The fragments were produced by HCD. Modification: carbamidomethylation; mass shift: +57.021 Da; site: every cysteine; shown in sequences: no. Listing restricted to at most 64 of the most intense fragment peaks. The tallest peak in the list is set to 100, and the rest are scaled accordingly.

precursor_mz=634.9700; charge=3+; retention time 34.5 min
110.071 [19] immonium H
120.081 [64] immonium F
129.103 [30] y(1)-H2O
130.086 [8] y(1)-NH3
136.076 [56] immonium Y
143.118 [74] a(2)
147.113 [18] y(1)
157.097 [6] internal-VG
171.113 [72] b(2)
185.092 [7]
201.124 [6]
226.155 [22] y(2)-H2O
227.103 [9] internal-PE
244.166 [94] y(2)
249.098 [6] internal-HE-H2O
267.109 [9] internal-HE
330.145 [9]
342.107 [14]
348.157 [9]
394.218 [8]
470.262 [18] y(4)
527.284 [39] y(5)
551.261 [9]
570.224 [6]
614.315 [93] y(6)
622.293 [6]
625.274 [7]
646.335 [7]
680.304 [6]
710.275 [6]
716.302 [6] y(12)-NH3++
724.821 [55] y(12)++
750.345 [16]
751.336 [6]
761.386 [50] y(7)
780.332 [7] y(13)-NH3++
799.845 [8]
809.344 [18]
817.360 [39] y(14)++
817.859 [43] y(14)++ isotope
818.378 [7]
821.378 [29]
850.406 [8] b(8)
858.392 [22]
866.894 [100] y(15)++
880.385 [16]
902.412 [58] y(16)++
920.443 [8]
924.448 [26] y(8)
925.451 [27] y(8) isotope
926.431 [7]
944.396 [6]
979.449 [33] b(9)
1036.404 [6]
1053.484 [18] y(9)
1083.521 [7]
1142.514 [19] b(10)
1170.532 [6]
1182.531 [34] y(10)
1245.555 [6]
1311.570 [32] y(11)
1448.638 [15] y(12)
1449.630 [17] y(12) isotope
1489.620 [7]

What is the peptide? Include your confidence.
VAVGQHEEEYFSGPEPK [firm]

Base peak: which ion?
m/z 866.894 is identified as y(15)++, representing the last 15 residues (VGQHEEEYFSGPEPK), charge 2+.

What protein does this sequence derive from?
Polyunsaturated fatty acid lipoxygenase ALOX15 (ALOX15, P16050), residues 604 to 620.